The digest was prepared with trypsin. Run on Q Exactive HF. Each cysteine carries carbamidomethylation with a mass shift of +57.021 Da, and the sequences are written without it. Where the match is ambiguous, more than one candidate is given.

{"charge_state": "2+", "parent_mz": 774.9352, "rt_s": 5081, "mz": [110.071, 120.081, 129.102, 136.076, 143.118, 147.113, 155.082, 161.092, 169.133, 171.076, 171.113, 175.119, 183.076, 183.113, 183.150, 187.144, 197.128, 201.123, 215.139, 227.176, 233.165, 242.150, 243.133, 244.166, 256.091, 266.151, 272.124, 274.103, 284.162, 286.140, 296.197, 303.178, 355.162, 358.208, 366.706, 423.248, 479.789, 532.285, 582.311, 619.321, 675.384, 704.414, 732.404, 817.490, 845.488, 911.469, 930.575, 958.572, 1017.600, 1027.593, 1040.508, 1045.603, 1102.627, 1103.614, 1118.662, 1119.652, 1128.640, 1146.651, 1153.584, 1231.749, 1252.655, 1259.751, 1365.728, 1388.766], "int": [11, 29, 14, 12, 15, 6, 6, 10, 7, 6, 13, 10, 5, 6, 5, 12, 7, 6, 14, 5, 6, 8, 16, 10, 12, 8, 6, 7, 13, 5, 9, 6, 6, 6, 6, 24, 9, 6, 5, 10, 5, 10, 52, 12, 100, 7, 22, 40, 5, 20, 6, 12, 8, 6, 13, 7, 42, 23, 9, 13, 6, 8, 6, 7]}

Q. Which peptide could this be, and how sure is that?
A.
1. RVFESILLSTLEAA (99%)

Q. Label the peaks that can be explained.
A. 161.092: y2 +AA | 532.285: b4 | 619.321: b5 +S | 732.404: b6 +I | 845.488: b7 +L | 423.248: b7(2+) | 958.572: b8 +L | 479.789: b8(2+) | 1045.603: b9 +S | 1146.651: b10 +T | 1388.766: b12 +LE | 272.124: y3-H2O | 1027.593: b9-H2O | 1128.640: b10-H2O | 817.490: a7 | 930.575: a8 | 1118.662: a10 | 183.113: int SI-H2O | 187.144: int TL-CO | 197.128: int TL-H2O | 201.123: int SI | 215.139: int TL | 227.176: int IL | 243.133: int LE | 120.081: immonium F

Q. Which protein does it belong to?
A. Phosphoribosylformylglycinamidine synthase subunit PurQ (purQ, N0BE24, Hyphomicrobium denitrificans), residues 220 to 233.

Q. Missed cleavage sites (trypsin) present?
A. 1, C-terminal to R1.

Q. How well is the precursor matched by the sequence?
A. Against the calculated m/z of 774.9352, the error is 0.0 ppm.